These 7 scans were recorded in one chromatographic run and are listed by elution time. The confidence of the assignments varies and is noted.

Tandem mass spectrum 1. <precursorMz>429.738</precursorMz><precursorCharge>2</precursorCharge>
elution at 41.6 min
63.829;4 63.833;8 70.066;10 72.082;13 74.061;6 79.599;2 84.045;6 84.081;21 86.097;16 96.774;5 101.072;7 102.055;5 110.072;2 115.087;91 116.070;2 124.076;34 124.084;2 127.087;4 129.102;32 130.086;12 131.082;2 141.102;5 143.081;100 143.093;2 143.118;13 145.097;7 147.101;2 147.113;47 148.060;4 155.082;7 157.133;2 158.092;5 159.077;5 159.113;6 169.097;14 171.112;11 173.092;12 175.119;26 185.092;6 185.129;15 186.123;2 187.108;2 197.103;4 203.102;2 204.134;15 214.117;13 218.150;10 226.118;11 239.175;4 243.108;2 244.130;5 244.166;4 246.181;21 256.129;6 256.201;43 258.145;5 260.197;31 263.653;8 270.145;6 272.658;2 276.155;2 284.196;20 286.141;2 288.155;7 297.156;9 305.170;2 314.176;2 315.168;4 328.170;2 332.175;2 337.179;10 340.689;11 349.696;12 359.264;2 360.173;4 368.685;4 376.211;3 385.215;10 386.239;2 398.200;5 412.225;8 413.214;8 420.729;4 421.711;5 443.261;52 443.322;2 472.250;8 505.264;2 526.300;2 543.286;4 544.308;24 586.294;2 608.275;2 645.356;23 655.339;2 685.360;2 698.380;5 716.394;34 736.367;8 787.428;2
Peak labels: 147.113 (y1) | 218.150 (y2) | 443.261 (y4) | 544.308 (y5) | 272.658 (y5++) | 645.356 (y6) | 716.394 (y7) | 787.428 (y8) | 143.081 (b2) | 214.117 (b3) | 315.168 (b4) | 129.102 (y1-H2O) | 130.086 (y1-NH3) | 526.300 (y5-H2O) | 263.653 (y5-H2O++) | 314.176 (y6-H2O++) | 698.380 (y7-H2O) | 349.696 (y7-H2O++) | 385.215 (y8-H2O++) | 297.156 (b4-H2O) | 398.200 (b5-H2O) | 115.087 (a2) | 186.123 (a3) | 420.729 (prec-H2O++) | 145.097 (int AT-CO) | 155.082 (int AT-H2O) | 173.092 (int AT) | 185.092 (int TT-H2O) | 203.102 (int TT) | 226.118 (int PQ) | 244.130 (int AAT) | 70.066 (imm P) | 74.061 (imm T) | 84.045 (imm Q-NH3) | 84.081 (imm K-NH3) | 101.072 (imm Q)
Interpretation: AAATTPQAK
Reliability: 99%
Mods: none
Share of listed intensity explained: 56%
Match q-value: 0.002

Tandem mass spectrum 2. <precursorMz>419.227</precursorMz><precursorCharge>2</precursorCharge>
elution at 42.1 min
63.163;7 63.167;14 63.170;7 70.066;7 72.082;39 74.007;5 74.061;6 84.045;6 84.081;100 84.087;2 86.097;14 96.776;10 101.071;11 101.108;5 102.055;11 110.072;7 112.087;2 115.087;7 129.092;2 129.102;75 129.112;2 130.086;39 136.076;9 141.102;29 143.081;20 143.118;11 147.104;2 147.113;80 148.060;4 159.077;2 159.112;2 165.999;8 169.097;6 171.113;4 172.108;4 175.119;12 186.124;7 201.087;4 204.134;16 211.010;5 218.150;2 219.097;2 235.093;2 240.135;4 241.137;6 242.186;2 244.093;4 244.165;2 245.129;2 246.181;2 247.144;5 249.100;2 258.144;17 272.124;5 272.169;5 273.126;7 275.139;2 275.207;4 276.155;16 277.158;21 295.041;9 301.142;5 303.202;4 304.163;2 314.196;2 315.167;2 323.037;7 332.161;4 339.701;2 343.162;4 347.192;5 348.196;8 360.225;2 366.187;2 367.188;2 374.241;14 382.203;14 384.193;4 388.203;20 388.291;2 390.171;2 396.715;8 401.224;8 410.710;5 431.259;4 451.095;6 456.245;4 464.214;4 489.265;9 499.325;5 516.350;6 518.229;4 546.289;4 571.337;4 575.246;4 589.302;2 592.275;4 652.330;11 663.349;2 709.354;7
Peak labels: 147.113 (y1) | 246.181 (y2) | 303.202 (y3) | 374.241 (y4) | 489.265 (y5) | 652.330 (y6) | 186.124 (b1) | 464.214 (b3) | 592.275 (b5) | 129.102 (y1-H2O) | 130.086 (y1-NH3) | 332.161 (b2-NH3) | 518.229 (b4-NH3) | 575.246 (b5-NH3) | 410.710 (prec-NH3++) | 244.093 (int DAG) | 343.162 (int DAGV) | 72.082 (imm V) | 84.081 (imm K-NH3) | 101.108 (imm K) | 136.076 (imm Y)
Interpretation: [Carbamidomethyl]-KYDAGVK
Reliability: 65%
Not ruled out: K[Carbamidomethyl]YDAGVK (5%)

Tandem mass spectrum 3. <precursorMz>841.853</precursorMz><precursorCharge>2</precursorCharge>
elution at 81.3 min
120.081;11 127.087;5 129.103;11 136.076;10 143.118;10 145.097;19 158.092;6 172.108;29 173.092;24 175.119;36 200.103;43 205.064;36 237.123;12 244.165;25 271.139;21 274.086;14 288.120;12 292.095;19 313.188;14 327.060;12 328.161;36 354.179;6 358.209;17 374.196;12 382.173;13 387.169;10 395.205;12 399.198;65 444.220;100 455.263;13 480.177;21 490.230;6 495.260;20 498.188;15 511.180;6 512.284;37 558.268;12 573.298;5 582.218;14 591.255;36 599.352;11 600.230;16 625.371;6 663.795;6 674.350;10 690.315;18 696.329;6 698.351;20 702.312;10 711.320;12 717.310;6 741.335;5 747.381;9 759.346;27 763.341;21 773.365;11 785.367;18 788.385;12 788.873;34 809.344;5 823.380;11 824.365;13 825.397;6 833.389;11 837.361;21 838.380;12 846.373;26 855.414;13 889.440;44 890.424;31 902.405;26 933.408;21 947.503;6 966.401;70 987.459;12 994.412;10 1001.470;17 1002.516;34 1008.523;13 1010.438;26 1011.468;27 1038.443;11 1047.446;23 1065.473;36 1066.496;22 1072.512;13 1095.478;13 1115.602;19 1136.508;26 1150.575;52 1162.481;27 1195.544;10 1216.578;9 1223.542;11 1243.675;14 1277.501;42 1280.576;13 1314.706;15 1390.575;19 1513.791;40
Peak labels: 175.119 (y1) | 395.205 (y3) | 558.268 (y4) | 702.312 (y6) | 759.346 (y7) | 846.373 (y8) | 933.408 (y9) | 1047.446 (y10) | 1162.481 (y11) | 1277.501 (y12) | 1390.575 (y13) | 205.064 (b2) | 292.095 (b3) | 158.092 (y1-NH3) | 741.335 (y7-H2O) | 274.086 (b3-H2O) | 387.169 (b4-H2O) | 809.344 (prec-CH4SO++) | 136.076 (imm Y)
Interpretation: M[Oxidation]GSIDDNSSGGSYGYR at M+1
Reliability: 90%
Mods: oxidation on M1
Share of listed intensity explained: 18%
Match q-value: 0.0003

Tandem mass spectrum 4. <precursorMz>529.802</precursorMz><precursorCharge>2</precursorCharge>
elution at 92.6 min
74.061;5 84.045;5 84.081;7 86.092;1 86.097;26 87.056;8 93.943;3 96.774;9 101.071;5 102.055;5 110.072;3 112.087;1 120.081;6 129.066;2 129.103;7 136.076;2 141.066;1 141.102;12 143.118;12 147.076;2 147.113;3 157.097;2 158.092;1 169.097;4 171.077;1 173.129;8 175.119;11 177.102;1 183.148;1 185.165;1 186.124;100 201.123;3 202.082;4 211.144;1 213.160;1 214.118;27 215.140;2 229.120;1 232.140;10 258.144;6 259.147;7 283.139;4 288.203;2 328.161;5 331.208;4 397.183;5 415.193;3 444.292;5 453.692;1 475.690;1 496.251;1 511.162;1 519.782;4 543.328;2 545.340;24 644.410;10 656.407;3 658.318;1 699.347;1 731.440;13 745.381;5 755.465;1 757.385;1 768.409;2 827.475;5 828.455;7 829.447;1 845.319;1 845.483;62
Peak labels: 175.119 (y1) | 232.140 (y2) | 331.208 (y3) | 444.292 (y4) | 545.340 (y5) | 644.410 (y6) | 731.440 (y7) | 845.483 (y8) | 214.118 (b2) | 328.161 (b3) | 415.193 (b4) | 158.092 (y1-NH3) | 828.455 (y8-NH3) | 397.183 (b4-H2O) | 496.251 (b5-H2O) | 87.056 (a1) | 186.124 (a2) | 129.103 (int VG-CO) | 157.097 (int VG) | 173.129 (int VT-CO) | 185.165 (int LV-CO) | 201.123 (int VT) | 202.082 (int NS) | 213.160 (int LV) | 215.140 (int TL) | 74.061 (imm T) | 86.097 (imm L/I) | 112.087 (imm R-NH3)
Interpretation: [Carbamidomethyl]-GVNSVTLVGR
Reliability: 70%

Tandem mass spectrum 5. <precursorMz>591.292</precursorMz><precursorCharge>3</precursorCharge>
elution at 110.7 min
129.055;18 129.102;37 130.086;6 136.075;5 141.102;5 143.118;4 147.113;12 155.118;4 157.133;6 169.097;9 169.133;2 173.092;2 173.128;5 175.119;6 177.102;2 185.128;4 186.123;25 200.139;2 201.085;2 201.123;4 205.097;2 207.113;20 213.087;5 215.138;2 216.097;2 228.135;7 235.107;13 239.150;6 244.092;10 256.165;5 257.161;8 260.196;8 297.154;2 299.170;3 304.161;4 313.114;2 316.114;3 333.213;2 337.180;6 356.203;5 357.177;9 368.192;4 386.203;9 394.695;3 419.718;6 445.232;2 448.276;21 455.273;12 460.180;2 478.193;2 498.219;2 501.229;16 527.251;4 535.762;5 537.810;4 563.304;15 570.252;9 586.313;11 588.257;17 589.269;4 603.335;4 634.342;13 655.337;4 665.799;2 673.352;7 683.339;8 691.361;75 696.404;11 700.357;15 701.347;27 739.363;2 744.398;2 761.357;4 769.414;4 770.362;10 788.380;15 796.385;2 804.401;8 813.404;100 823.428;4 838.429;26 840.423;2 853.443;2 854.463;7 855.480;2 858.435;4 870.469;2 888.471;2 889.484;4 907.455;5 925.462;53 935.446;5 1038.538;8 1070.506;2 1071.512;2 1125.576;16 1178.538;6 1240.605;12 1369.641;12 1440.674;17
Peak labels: 147.113 (y1) | 333.213 (y3) | 744.398 (y6) | 858.435 (y7) | 1070.506 (y9) | 535.762 (y9++) | 356.203 (b3) | 455.273 (b4) | 586.313 (b5) | 700.357 (b6) | 129.102 (y1-H2O) | 130.086 (y1-NH3) | 840.423 (y7-H2O) | 527.251 (y9-NH3++) | 136.075 (imm Y) | 1071.512 (y9 13C)
Interpretation: RQAVMNPDNTFYSVK at M+2
Reliability: 75%
Not ruled out: RQAVMN[Deamidated]PDNTFYSVK at M+1 (15%)

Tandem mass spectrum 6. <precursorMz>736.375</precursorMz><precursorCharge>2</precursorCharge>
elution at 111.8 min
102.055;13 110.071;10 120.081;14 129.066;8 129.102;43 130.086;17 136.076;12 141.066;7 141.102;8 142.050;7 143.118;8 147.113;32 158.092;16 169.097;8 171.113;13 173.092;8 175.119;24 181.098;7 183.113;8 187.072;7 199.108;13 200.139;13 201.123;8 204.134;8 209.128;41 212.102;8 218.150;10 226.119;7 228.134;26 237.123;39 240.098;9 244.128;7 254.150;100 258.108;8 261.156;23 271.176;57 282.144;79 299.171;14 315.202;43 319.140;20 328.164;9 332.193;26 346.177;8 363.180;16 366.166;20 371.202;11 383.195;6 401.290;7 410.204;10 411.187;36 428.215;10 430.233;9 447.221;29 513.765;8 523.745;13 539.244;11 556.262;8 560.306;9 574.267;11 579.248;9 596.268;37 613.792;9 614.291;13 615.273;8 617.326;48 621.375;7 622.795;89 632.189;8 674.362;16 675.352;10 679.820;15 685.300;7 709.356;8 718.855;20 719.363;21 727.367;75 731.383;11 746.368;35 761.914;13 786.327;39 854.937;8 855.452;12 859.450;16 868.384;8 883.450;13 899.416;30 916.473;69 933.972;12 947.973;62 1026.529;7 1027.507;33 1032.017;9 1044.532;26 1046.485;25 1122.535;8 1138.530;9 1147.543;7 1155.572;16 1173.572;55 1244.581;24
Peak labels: no assignments
Interpretation: unassigned

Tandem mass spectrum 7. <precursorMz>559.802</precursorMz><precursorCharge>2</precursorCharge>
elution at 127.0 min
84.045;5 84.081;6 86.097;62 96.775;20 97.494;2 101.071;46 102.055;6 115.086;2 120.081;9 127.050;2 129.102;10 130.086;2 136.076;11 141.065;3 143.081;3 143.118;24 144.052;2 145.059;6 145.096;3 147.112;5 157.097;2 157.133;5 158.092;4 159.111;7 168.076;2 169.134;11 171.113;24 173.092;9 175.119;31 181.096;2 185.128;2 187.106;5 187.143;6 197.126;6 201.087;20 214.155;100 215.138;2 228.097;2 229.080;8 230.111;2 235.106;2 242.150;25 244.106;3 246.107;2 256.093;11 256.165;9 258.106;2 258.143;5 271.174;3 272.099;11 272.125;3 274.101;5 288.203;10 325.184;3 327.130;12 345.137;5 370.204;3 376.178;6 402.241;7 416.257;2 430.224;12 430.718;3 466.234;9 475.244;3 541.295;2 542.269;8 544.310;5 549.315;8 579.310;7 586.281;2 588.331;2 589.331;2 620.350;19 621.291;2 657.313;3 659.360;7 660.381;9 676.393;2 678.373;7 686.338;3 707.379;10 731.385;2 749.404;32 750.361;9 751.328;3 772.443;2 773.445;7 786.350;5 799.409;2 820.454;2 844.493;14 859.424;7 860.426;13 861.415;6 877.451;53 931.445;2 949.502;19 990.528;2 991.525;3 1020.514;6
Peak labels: 175.119 (y1) | 288.203 (y2) | 402.241 (y3) | 549.315 (y4) | 620.350 (y5) | 749.404 (y6) | 877.451 (y7) | 990.528 (y8) | 242.150 (b2) | 370.204 (b3) | 158.092 (y1-NH3) | 271.174 (y2-NH3) | 731.385 (y6-H2O) | 860.426 (y7-NH3) | 430.224 (y7-H2O++) | 430.718 (y7-NH3++) | 101.071 (a1) | 214.155 (a2) | 173.092 (int EA-CO) | 201.087 (int EA) | 230.111 (int QE-CO) | 258.106 (int QE) | 84.045 (imm E-H2O) | 86.097 (imm L/I) | 102.055 (imm E) | 120.081 (imm F) | 991.525 (y8 13C)
Interpretation: [Carbamidomethyl]-ALQEAFNLR
Reliability: 85%
Mods: carbamidomethylation on the N-terminus
Share of listed intensity explained: 53%
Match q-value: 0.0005

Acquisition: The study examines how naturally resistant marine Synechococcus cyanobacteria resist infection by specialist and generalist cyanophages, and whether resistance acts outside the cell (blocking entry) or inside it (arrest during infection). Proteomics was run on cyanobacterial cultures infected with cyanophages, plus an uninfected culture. Sample conditions: organism: Synechococcus; treatment: cyanophage infection. The proteins were cleaved with trypsin. Spectra from Q Exactive, fragmentation method HCD.